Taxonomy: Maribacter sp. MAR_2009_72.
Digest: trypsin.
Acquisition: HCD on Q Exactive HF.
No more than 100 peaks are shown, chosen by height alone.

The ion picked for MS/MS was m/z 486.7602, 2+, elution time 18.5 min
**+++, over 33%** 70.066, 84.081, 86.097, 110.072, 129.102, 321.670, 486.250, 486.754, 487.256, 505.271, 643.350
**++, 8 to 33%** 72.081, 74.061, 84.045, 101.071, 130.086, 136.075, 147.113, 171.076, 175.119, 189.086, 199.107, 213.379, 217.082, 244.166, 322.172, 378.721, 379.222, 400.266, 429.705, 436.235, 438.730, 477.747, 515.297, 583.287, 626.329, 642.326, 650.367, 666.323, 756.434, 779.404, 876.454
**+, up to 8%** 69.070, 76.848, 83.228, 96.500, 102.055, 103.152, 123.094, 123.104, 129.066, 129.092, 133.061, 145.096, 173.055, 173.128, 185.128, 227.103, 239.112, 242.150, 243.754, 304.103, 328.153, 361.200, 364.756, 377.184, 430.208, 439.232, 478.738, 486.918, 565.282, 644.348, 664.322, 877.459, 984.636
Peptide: TDIQDRPK (near certain)
Modified residues: none | Theoretical neutral mass: 971.5036 Da | Precursor mass error: +2.3 ppm | Share of listed intensity explained: 48% | Cleavages seen: 7 of 7 | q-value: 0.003 | Peptide ends: one end was not made by the enzyme | Stretches of unproven order: none
Annotation: Imm-P = 70.066; a1 = 74.061; Imm-Q-NH3 = 84.045; Imm-K-NH3 = 84.081; Imm-L/I = 86.097; Imm-Q = 101.071; y1-H2O = 129.102; y1-NH3 = 130.086; y1 = 147.113; a2 = 189.086; b2 = 217.082; IQ internal = 242.150; y2 = 244.166; y6^2+ = 378.721; y6^2+ iso1 = 379.222; y3 = 400.266; y7^2+ = 436.235; y4 = 515.297; y5-NH3 = 626.329; y5 = 643.350; y5 iso1 = 644.348; y6 = 756.434